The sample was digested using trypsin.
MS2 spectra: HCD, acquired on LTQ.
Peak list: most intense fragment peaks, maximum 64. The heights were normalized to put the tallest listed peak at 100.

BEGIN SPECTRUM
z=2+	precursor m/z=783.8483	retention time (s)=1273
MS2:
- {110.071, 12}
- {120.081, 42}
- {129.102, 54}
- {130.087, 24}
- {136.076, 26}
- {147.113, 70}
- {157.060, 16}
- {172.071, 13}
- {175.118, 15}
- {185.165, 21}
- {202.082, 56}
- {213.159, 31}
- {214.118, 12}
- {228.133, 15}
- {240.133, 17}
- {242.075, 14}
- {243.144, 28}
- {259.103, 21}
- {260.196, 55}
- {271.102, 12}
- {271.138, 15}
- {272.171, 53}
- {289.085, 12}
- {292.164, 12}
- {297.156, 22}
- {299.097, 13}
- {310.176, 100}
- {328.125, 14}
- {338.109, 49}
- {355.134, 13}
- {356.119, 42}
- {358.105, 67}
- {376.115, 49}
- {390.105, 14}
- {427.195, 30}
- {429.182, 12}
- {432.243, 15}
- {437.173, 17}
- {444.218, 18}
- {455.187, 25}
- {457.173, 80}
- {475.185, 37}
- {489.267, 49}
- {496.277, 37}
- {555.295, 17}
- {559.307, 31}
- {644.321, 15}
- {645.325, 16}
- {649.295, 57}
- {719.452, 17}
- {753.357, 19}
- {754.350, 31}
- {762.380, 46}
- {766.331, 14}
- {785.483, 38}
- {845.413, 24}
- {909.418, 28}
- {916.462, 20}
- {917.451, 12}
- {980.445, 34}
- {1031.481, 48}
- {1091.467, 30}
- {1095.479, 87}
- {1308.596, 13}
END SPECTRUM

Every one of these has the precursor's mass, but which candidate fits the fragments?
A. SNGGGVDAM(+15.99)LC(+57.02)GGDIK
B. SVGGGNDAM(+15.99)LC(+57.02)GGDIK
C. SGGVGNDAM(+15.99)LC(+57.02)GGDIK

Best fit: A

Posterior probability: 99%
Peaks accounted for: 129.102 is y1-H2O; 130.087 is y1-NH3; 147.113 is y1; 172.071 is internal GGG; 202.082 is b2; 214.118 is internal GGV; 242.075 is b3-NH3; 259.103 is b3; 260.196 is y2; 271.138 is internal GGGV; 299.097 is b4-NH3; 355.134 is b5-H2O; 356.119 is b5-NH3; 390.105 is internal C(+57.02)GGD; 432.243 is y4; 455.187 is b6-NH3; 489.267 is y5; 649.295 is y6; 762.380 is y7; 845.413 is y8-CH4SO; 909.418 is y8; 980.445 is y9; 1031.481 is y10-CH4SO; 1095.479 is y10; 1308.596 is y13